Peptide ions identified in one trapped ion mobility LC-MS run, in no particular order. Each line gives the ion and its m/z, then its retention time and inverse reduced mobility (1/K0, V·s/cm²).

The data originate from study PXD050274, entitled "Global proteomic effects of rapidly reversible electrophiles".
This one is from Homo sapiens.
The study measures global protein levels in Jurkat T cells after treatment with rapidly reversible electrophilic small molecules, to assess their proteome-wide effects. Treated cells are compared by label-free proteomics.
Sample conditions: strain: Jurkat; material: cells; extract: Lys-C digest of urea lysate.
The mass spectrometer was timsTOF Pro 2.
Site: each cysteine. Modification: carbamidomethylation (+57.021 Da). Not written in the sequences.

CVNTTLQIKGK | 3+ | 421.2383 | 20.3 min | 0.753
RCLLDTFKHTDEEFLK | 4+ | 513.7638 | 32.5 min | 0.842
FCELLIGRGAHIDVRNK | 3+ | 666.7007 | 28.2 min | 0.954
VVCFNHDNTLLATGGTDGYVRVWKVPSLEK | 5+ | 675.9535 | 37.4 min | 0.966
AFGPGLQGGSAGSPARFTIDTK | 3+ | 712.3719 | 31.7 min | 0.888
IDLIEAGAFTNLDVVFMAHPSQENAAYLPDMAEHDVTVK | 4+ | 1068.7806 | 49.1 min | 1.210
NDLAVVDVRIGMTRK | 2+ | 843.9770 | 29.9 min | 1.115
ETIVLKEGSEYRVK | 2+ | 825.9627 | 23.4 min | 1.116
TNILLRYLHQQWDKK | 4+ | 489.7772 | 34.3 min | 0.749
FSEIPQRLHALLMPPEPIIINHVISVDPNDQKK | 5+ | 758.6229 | 41.6 min | 1.027
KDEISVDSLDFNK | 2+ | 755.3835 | 30.6 min | 1.006
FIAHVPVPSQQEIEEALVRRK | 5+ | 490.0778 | 36.0 min | 0.795
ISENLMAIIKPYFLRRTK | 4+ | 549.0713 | 40.1 min | 0.855
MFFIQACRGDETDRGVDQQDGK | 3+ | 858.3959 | 28.5 min | 0.997
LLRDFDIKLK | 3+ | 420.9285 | 30.1 min | 0.755
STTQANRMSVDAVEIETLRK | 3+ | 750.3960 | 28.5 min | 0.989
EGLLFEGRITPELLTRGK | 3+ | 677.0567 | 37.6 min | 0.963
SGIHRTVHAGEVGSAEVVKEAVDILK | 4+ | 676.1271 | 33.2 min | 0.984
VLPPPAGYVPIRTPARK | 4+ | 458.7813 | 28.1 min | 0.771
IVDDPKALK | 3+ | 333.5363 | 18.9 min | 0.731
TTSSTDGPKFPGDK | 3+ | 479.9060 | 19.4 min | 0.824
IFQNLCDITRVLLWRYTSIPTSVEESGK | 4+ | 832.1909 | 51.1 min | 1.026
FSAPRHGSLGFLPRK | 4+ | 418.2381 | 24.4 min | 0.752
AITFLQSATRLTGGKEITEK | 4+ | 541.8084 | 32.9 min | 0.852
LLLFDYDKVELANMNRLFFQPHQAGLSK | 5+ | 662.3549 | 45.7 min | 0.928
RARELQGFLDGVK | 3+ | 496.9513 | 27.6 min | 0.823
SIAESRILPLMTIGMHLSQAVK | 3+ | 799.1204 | 44.6 min | 1.086
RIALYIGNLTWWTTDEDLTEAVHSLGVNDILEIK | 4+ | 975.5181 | 55.8 min | 1.122
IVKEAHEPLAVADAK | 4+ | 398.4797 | 20.3 min | 0.776
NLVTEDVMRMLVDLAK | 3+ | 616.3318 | 54.7 min | 0.849
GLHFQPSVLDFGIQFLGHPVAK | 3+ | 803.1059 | 46.2 min | 1.084
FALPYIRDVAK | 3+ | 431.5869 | 34.9 min | 0.767
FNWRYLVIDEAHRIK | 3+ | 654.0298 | 35.2 min | 0.929
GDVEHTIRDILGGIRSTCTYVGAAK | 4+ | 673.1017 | 41.5 min | 0.933
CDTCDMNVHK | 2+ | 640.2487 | 14.9 min | 0.896